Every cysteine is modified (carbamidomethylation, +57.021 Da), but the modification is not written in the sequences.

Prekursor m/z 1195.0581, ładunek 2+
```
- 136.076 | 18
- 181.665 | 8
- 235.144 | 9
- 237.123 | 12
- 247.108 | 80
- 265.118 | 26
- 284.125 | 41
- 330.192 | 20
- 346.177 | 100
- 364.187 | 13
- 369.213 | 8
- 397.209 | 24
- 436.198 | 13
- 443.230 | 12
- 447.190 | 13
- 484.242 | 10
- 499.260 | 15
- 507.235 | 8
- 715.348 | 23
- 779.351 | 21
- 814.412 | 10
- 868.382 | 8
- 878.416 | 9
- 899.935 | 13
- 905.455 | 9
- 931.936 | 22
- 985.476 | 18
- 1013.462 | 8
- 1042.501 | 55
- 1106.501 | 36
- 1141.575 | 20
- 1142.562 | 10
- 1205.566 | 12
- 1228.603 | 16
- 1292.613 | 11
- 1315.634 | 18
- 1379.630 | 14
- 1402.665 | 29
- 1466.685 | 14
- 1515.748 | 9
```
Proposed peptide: YTVYPGELSSSVGGNVGTNAGGM[Oxidation]R - 99%
Mods: oxidation on M23
Elemental formula: C100H157N29O37S
Mass error: +0.0 ppm
Share of listed intensity explained: 89%
Protein: Uncharacterized FAD-linked oxidoreductase Rv2280 (Rv2280, P9WIT1)
Species: Mycobacterium tuberculosis
Observed mass: 2388.102 Da
Peak identities: 136.076 imm(Y); 237.123 a2; 247.108 b2-H2O; 265.118 b2; 284.125 internal PGE; 346.177 b3-H2O; 364.187 b3; 397.209 internal PGEL; 436.198 y4; 447.190 internal YPGE; 484.242 internal PGELS; 507.235 y5; 715.348 y8-CH4SO; 779.351 y8; 814.412 y9-CH4SO; 878.416 y9; 899.935 y20-CH4SO++; 905.455 b8-H2O; 931.936 y20++; 985.476 y11-CH4SO; 1013.462 y21++; 1042.501 y12-CH4SO; 1106.501 y12; 1141.575 y13-CH4SO; 1205.566 y13; 1228.603 y14-CH4SO; 1292.613 y14; 1315.634 y15-CH4SO; 1379.630 y15; 1402.665 y16-CH4SO; 1466.685 y16; 1515.748 y17-CH4SO

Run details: Sample species: Mycobacterium tuberculosis H37Rv. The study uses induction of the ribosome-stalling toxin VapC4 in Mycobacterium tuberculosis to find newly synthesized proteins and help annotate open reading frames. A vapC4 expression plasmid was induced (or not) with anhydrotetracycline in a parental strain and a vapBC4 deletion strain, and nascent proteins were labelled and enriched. Proteins were subjected to digestion with trypsin. The measurements were made on Orbitrap Eclipse.